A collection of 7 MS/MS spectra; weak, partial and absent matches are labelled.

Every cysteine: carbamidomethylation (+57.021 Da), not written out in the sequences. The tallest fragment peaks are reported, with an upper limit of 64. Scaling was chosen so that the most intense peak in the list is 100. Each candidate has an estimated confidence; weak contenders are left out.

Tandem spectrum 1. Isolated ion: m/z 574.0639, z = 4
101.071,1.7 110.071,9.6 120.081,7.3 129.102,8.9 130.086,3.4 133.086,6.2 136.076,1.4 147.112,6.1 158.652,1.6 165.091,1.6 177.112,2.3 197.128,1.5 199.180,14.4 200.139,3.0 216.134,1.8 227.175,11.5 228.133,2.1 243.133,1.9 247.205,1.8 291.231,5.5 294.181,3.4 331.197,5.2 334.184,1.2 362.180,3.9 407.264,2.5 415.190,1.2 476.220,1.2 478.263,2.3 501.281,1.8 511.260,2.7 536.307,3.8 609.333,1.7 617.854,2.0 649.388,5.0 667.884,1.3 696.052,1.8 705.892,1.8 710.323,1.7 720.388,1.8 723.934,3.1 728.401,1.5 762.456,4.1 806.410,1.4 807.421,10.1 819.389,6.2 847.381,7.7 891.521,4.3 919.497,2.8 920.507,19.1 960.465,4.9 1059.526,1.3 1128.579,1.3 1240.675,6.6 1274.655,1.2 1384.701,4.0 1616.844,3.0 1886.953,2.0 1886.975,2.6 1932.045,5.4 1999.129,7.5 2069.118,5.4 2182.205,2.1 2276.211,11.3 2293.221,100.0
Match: [-17.0265]-QIHNFSHLVSKQELLELFK
How sure: 0.99
Modifications: cyclisation to pyroglutamate on the N-terminus
Elemental formula: C107H165N27O29
Calculated mass: 2292.2267 Da
Protein: Large subunit GTPase 1 homolog (LSG1, Q9H089)
Residues whose order the peaks leave open: F5-S6, S10-K11
Labelled peaks:
y_1 147.112
y_2 294.181
y_3 407.264
y_4 536.307
y_5 649.388
y_7 891.521
y_10++ 617.854
y_12++ 723.934
y_16 1932.045
y_17 2069.118
y_18 2182.205
b_3 362.180
b_4 476.220
b_6 710.323
b_7 847.381
b_8 960.465
b_9 1059.526
b_11 1274.655
b_13+++ 511.260
b_16 1886.975
y_1-H2O 129.102
y_1-NH3 130.086
y_8-H2O++ 501.281
y_10-NH3++ 609.333
b_7-H2O++ 415.190
b_12-H2O 1384.701
a_2 197.128
a_3 334.184
a_7 819.389
prec 2293.221
imm Q 101.071
imm H 110.071
imm F 120.081

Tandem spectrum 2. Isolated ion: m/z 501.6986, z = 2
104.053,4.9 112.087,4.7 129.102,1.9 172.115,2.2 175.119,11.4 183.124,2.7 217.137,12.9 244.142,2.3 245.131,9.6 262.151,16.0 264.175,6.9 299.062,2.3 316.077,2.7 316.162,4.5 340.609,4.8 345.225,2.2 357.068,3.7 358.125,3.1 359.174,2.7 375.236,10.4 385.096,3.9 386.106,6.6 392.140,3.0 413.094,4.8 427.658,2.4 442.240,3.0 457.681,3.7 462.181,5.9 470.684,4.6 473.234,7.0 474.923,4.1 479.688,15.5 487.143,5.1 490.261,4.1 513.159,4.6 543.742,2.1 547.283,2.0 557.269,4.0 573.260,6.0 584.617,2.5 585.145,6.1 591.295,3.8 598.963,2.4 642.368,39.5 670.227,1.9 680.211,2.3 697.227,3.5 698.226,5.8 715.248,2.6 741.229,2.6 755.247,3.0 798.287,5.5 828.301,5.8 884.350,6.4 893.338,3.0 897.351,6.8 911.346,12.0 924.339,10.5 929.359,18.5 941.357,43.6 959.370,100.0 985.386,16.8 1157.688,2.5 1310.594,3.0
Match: unknown

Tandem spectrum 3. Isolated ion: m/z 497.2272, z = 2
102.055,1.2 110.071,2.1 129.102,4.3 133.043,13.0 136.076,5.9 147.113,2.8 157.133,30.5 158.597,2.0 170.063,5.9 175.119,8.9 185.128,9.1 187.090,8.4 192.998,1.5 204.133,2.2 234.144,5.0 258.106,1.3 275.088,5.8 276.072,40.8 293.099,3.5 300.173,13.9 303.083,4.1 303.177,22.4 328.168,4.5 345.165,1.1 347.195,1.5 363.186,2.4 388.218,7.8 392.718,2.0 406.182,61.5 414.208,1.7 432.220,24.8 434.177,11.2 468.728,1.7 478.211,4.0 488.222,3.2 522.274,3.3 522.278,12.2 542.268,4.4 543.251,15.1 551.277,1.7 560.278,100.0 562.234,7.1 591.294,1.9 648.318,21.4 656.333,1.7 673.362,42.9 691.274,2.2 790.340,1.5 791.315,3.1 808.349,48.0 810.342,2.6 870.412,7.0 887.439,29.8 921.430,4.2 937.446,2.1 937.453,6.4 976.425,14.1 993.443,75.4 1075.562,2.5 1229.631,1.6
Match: unidentified

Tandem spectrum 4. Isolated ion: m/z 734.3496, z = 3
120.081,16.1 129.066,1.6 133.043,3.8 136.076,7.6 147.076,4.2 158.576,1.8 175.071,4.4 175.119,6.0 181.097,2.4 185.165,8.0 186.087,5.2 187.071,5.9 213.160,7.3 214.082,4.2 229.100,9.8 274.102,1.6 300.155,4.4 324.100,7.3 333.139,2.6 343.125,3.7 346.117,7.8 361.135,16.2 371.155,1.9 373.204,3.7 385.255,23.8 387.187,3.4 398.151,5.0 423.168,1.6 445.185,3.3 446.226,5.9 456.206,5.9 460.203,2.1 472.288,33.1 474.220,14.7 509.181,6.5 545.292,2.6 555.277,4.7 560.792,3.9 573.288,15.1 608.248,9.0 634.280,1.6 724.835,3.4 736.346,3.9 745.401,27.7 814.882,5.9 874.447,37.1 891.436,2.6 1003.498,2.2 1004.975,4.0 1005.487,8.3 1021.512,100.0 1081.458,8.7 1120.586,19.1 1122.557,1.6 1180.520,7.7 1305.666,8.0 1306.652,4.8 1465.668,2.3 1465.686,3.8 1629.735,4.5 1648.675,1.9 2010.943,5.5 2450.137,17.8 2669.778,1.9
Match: unidentified

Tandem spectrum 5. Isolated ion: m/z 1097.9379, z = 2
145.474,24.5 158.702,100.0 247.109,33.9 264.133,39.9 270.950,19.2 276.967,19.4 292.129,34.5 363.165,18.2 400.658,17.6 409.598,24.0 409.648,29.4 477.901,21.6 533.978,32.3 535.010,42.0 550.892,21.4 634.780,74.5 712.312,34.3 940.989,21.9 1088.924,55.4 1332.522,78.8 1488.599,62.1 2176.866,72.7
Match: unassigned

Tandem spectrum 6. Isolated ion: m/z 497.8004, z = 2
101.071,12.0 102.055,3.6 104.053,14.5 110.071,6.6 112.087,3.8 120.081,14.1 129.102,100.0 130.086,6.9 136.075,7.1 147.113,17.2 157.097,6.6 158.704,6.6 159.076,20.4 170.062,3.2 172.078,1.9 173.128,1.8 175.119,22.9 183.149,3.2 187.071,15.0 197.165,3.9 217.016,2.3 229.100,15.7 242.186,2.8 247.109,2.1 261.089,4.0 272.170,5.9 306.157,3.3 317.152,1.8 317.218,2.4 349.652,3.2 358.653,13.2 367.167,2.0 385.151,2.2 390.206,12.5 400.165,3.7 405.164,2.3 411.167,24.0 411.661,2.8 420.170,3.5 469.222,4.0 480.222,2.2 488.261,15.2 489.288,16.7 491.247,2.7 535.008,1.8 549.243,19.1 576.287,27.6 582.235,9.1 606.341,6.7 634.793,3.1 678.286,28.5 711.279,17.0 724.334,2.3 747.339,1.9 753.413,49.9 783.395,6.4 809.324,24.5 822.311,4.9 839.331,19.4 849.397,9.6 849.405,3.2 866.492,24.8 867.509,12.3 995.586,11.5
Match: KLFTSTGLK
How sure: 0.85
Modifications: none
Elemental formula: C46H79N11O13
Calculated mass: 993.5859 Da
Protein: A-kinase anchor protein 12 (AKAP12, Q02952)
Residues whose order the peaks leave open: T4-T6, G7-L8
Labelled peaks:
y_1 147.113
y_3 317.218
y_6 606.341
y_7 753.413
y_8 866.492
b_2 242.186
y_1-H2O 129.102
y_1-NH3 130.086
prec-NH3++ 489.288
imm F 120.081

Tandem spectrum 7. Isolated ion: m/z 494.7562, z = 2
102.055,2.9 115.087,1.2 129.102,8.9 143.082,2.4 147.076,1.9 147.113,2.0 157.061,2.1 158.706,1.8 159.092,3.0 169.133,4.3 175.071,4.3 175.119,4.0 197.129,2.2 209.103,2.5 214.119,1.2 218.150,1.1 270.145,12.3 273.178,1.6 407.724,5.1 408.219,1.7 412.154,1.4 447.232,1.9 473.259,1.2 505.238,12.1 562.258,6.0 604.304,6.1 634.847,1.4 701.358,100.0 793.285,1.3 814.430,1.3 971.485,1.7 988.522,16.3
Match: SSLPVSNER
How sure: 0.95
Modifications: none
Elemental formula: C40H69N13O16
Calculated mass: 987.4985 Da
Protein: Intermembrane lipid transfer protein VPS13D (VPS13D, Q5THJ4)
Residues whose order the peaks leave open: S6-E8
Labelled peaks:
y_1 175.119
y_4 505.238
y_5 604.304
y_6 701.358
y_7++ 407.724
b_2 175.071
b_2-H2O 157.061
b_3-H2O 270.145
a_2 147.076
PV-CO internal 169.133
PV internal 197.129
imm E 102.055

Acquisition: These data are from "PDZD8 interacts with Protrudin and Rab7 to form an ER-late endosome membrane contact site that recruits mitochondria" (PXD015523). Sample from Homo sapiens. Peptides were produced with trypsin as the protease. Spectra were acquired on Q Exactive Plus. These are deconvoluted peaks, so an ion of higher charge, the precursor included, can appear at its 1+ m/z.